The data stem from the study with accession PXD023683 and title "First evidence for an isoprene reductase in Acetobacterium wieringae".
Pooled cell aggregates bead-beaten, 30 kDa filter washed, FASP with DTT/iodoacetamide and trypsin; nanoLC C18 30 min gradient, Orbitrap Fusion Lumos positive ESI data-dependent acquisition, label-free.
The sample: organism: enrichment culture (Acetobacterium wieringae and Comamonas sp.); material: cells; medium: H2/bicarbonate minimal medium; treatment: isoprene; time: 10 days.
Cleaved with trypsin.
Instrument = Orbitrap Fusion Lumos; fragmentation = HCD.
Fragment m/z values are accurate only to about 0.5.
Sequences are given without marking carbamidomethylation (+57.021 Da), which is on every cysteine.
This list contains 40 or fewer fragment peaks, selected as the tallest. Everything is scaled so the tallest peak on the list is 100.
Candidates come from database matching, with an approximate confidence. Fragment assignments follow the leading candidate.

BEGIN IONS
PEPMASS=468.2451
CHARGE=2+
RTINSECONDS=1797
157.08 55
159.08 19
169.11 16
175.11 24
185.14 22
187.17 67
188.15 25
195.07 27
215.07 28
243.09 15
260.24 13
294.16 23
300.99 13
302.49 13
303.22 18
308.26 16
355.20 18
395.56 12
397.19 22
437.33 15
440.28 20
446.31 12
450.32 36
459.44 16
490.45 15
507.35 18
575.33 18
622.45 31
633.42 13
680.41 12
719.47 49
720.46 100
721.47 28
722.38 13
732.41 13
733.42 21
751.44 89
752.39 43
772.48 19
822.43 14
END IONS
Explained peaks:
751.44 y7
157.08 a2
752.39 y7 isotope
450.32 y4
622.45 y6
185.14 b2
733.42 y7-H2O
507.35 y5
303.22 y3
459.44 prec-H2O 2+
633.42 b6
Potential peptides:
#1 ALEDGFGVK	99%
PTMs: none
Precursor error: -0.4 ppm
Cleavages seen: 5 of 8
Measured neutral mass: 934.476 Da
Stretches of unproven order: A1-L2, G7-K9